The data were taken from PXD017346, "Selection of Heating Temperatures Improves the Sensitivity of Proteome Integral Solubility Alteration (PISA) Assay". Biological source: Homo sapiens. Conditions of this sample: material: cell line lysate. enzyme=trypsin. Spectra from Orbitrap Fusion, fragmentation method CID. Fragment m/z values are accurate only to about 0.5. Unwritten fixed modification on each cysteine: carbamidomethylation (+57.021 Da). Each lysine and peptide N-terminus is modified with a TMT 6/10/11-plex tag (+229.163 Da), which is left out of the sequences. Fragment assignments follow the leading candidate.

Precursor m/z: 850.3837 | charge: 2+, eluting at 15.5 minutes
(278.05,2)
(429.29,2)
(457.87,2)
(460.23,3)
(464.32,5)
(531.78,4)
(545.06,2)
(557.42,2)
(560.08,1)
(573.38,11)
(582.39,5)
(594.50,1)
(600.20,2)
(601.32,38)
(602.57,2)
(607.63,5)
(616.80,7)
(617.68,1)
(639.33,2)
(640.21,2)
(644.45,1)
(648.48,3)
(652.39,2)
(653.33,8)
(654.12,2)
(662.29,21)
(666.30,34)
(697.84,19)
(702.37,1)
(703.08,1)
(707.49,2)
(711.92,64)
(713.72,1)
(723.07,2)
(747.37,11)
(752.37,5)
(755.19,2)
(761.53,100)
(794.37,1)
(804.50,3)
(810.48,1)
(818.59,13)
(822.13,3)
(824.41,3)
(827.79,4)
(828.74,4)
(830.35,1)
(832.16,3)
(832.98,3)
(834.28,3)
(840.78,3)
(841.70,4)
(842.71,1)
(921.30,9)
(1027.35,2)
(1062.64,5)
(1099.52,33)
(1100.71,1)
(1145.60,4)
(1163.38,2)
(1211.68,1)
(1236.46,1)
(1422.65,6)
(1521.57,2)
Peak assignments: 278.05 -> y2, 464.32 -> b2, 531.78 -> b7++, 573.38 -> a3, 582.39 -> b8++, 601.32 -> b3, 653.33 -> b9-H2O++, 662.29 -> b9++, 711.92 -> b10++, 761.53 -> b11++, 1062.64 -> b7, 1099.52 -> y9, 1100.71 -> y9 iso1, 1145.60 -> b8-H2O, 1422.65 -> b10
Best candidate: AYHPGCFTCVVC
Conf.: 99%
Other candidates: none in contention
Chemical formula: C71[13C]4H111N18[15N]O20S3; Error: +0.5 ppm; Explained intensity: 62%; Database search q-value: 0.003; Source protein: Thyroid receptor-interacting protein 6 (TRIP6, Q15654); Species: Homo sapiens; Neutral mass: 1698.753 Da; Specificity: one end was not made by the enzyme